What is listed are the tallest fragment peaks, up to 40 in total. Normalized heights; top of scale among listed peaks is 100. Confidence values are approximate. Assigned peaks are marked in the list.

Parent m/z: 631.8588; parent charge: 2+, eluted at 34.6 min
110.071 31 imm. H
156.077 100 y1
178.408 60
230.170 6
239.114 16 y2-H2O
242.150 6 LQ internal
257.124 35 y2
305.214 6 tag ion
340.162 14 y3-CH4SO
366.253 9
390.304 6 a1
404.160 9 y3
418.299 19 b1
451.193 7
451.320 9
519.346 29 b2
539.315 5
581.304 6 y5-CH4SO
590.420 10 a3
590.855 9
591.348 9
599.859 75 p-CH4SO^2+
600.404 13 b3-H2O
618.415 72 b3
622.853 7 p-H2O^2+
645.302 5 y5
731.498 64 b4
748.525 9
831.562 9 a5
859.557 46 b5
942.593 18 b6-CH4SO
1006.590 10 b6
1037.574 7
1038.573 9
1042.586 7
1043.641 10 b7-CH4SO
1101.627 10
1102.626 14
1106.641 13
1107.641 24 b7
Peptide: [TMTpro]-LTVLQM[Oxidation]TH 0.99
Mods: a TMTpro tag on the N-terminus and oxidation on M6
Molecular formula: C49[13C]7H96N12[15N]2O16S
Theoretical neutral mass: 1261.7025 Da
Error: +0.4 ppm
Organism: Homo sapiens
Neutral mass: 1261.703 Da

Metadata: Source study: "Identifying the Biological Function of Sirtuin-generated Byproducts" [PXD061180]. Species of origin: Homo sapiens. Recorded for this sample: strain: HCT116; material: cell lysate; extract: soluble fraction after 48-58 °C heat gradient; multiplexed treatments: water control, O-acetyl-ADP-ribose, ADP-ribose, nicotinamide, NAD, AMP (1 mM each). Protease: trypsin. Peptides were fragmented with HCD and the spectra were recorded on Orbitrap Fusion Lumos.